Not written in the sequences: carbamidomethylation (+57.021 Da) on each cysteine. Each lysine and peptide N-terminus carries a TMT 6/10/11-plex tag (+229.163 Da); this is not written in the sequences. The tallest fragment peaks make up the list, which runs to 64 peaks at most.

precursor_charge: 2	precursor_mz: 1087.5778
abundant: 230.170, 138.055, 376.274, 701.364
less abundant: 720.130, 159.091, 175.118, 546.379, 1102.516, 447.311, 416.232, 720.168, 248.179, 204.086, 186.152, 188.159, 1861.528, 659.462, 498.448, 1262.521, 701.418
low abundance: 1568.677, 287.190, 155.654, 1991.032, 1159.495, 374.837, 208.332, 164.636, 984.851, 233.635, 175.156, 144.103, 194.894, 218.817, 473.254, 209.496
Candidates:
  GEGIDAGSGEPEWIVAK with an M+1 precursor | 99%
Modifications: only the fixed ones; Calculated mass: 2172.1468 Da; Intensity explained: 48%; Order taken from the database: I4-D5, A6-E10, P11-W13
Peak annotations: y(1) 376.274 | y(2) 447.311 | y(3) 546.379 | y(4) 659.462 | b(1) 287.190 | b(2) 416.232 | b(3) 473.254 | b(5) 701.364 | b(10) 1102.516 | immonium W 159.091 | intact tag 230.170

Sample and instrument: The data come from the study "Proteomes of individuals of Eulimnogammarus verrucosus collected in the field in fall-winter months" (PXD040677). Sample conditions: organism: Eulimnogammarus verrucosus; material: whole body; setting: lake littoral, field collected. The protein sample was treated with trypsin for digestion. Mass spectrometer: Q Exactive HF. The software merged each recognised isotope cluster into one peak at charge 1.